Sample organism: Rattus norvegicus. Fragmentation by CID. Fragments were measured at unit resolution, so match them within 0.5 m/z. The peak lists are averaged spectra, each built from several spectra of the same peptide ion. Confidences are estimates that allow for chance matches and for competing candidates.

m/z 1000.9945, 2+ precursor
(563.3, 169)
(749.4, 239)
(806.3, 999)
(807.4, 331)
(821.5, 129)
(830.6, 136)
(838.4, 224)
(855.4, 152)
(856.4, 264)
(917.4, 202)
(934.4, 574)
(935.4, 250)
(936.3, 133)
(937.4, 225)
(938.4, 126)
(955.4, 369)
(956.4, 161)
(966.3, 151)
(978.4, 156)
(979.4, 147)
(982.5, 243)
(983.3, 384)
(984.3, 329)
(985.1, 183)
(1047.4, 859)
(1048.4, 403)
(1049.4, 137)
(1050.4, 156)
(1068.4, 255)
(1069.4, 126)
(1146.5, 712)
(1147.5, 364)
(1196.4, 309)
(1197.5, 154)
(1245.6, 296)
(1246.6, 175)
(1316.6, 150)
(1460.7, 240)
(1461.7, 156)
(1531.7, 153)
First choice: NGAVQAGSAVVLQGGEEMQR (confidence 0.99)
Formula: C81H137N27O30S | Share of listed intensity explained: 67% | Bond coverage: 11 of 19 | Protein's organism: Rattus norvegicus | Order not shown by the fragments: N1-V4, G7-S8, G15-E16, E17-R20
Identified fragments: y4 at 563.3, y6 at 749.4, y7 at 806.3, y7 M+1 at 807.4, y16-H2O²⁺ at 821.5, y16²⁺ at 830.6, b10-NH3 at 838.4, b10 at 855.4, y8-NH3 at 917.4, y8 at 934.4, y8 M+1 at 935.4, b11-NH3 at 937.4, b11-NH3 M+1 at 938.4, y9 at 1047.4, y9 M+1 at 1048.4, y10 at 1146.5, y10 M+1 at 1147.5, y11 at 1245.6, y11 M+1 at 1246.6, y12 at 1316.6, y14 at 1460.7, y14 M+1 at 1461.7, y15 at 1531.7